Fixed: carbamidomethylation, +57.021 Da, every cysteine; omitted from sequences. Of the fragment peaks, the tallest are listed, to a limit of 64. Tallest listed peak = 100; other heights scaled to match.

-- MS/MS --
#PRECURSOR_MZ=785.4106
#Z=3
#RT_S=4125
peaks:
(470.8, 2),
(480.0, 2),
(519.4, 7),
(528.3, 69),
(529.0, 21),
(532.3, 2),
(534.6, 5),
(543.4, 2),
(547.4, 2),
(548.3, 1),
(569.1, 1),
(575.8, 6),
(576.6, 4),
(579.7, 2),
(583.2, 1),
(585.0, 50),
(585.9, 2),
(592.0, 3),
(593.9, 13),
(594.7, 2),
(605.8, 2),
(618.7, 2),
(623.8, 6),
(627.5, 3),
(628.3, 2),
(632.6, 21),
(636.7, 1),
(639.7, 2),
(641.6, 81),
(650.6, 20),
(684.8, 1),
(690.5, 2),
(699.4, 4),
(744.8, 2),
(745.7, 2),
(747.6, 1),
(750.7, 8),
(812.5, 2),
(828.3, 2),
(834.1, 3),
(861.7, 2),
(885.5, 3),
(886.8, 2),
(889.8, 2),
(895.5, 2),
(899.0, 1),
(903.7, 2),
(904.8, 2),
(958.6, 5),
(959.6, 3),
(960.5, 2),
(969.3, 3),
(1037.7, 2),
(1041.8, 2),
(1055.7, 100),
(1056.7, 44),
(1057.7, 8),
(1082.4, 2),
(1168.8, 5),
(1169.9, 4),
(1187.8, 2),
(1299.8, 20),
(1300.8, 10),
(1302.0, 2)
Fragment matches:
| m/z | ion |
|---|---|
| 528.3 | y10^2 |
| 547.4 | y5 |
| 585.0 | y11^2 |
| 593.9 | b12^2 |
| 641.6 | b13-H2O^2 |
| 650.6 | b13^2 |
| 699.4 | b7 |
| 885.5 | b9 |
| 958.6 | y9 |
| 959.6 | y9+i |
| 969.3 | b19^2 |
| 1055.7 | y10 |
| 1056.7 | y10+i |
| 1168.8 | y11 |
| 1169.9 | y11+i |
| 1299.8 | b13 |
| 1300.8 | b13+i |
Proposed peptide: KGSPAEESVSLTLPPNTVEGSVR (confident)
PTMs: none; Chemical formula: C100H168N28O37; Calculated monoisotopic mass: 2353.2125 Da; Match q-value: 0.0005; From protein: Alpha-2-macroglobulin like 1 (A2ML1, A0A8V0ZQ48); Protein positions: 496-518; Protein's organism: Gallus gallus; Stretches of unproven order: K1-E7, S8-V9, S10-T12, P15-V18, G20-R23

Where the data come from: Organism: Gallus gallus. Sample conditions: strain: Lohmann Tradition laying hens; material: egg vitelline membrane; time: 28 days storage; treatment: storage at 4 °C. The protease here was trypsin. Instrument of acquisition: LTQ Orbitrap Velos. Fragment masses are of low resolution, good to about 0.5 m/z.